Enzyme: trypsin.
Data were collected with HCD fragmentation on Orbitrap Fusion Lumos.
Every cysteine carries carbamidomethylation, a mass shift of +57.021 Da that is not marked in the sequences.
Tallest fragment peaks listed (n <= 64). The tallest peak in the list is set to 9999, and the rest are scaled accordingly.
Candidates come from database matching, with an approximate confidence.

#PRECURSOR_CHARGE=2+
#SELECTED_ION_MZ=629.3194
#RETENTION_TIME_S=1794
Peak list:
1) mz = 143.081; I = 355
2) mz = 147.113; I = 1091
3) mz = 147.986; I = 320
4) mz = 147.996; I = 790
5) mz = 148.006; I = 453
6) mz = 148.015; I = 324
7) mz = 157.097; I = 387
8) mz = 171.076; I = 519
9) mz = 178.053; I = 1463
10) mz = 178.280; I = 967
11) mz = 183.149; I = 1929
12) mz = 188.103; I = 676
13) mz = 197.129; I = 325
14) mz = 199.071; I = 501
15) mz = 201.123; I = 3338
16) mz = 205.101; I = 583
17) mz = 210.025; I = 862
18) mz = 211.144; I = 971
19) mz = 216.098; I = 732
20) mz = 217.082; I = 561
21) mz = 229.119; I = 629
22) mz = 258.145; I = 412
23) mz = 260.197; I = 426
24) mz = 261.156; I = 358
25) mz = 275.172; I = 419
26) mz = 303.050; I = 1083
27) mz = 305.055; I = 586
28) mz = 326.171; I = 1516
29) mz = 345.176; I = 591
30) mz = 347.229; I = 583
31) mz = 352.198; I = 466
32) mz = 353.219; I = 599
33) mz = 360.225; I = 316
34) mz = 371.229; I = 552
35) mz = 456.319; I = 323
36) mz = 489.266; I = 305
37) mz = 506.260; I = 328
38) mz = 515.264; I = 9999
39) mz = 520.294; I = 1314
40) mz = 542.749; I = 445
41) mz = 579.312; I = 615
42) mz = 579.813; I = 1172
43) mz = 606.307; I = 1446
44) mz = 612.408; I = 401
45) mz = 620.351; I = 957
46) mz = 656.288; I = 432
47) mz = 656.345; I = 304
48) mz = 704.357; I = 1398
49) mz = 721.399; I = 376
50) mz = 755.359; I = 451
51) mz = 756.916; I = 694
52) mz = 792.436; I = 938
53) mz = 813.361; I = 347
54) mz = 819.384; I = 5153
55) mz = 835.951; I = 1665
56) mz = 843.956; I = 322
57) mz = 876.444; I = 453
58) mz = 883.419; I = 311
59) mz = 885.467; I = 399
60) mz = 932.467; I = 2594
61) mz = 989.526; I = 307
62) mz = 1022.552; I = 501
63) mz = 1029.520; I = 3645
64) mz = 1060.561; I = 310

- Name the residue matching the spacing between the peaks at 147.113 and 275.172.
  gap=128.059; residue=glutamine (Q); residue mass=128.059

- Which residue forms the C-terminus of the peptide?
  K (lysine).

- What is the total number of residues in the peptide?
  It has 11 residues.

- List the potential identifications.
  {"DLPLDSENVQK": 0.99}

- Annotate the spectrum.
  147.11 = y1; 183.15 = int(LP-CO); 199.07 = int(SE-H2O); 201.12 = a2; 211.14 = int(LP); 217.08 = int(SE); 229.12 = b2; 258.15 = y2-NH3; 275.17 = y2; 326.17 = b3; 506.26 = y9-H2O++; 515.26 = y9++; 656.29 = int(PLDSEN); 704.36 = y6; 819.38 = y7; 932.47 = y8; 1029.52 = y9

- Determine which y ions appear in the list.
  y1, y2, y6, y7, y8 and y9.

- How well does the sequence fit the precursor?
  Theory gives m/z 629.3197; the error is then -0.5 ppm.